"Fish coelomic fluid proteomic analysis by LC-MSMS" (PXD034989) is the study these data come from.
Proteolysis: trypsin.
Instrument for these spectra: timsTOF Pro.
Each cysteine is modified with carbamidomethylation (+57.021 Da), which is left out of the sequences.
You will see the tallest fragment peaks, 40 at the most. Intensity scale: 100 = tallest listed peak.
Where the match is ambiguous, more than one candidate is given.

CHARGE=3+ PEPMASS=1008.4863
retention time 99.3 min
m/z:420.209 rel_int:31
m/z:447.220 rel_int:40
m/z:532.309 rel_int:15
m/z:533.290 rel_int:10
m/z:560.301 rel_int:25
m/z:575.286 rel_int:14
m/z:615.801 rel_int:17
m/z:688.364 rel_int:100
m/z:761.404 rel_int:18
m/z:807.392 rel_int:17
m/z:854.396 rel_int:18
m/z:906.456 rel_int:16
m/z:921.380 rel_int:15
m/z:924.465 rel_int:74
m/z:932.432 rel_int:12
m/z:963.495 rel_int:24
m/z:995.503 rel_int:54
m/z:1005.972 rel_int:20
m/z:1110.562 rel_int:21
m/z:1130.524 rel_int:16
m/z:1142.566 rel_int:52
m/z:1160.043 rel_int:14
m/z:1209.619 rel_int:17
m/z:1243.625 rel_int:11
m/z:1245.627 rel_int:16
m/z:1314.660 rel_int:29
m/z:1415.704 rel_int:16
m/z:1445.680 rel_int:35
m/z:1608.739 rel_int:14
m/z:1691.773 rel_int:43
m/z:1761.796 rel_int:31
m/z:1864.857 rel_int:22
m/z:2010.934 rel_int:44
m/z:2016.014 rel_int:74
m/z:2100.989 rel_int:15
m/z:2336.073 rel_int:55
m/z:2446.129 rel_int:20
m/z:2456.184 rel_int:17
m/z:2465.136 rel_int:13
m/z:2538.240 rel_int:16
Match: FALDIQPTDEVSEYTATFAYDLLSEGK
Confidence: 99%
Other candidates: none
Molecular formula: C137H203N29O48 | Theoretical neutral mass: 3022.4335 Da | Precursor error: +1.2 ppm | Intensity explained: 70% | Bond coverage: 15 of 26 | Order taken from the database: F1-D4, P7-E10, V11-S12, D21-L22, S24-K27
Assignments: 420.209 (y4) | 447.220 (b4) | 532.309 (a5) | 533.290 (y5) | 560.301 (b5) | 688.364 (b6) | 761.404 (y7) | 854.396 (y15^2) | 906.456 (y8-H2O) | 924.465 (y8) | 995.503 (y9) | 1130.524 (b10) | 1142.566 (y10) | 1160.043 (y21-NH3^2) | 1243.625 (y11) | 1314.660 (y12) | 1415.704 (y13) | 1445.680 (b13) | 1608.739 (b14) | 1691.773 (b15-H2O) | 1864.857 (b17-NH3) | 2010.934 (b18-H2O) | 2336.073 (y21) | 2446.129 (y22-H2O)
Further peaks fit a co-eluting peptide: EVTGTGYVVFGVITTESEK, 2+, precursor 1008.50. Ions: 807.392 (b8) | 963.495 (y9) | 1110.562 (y10) | 1209.619 (b12)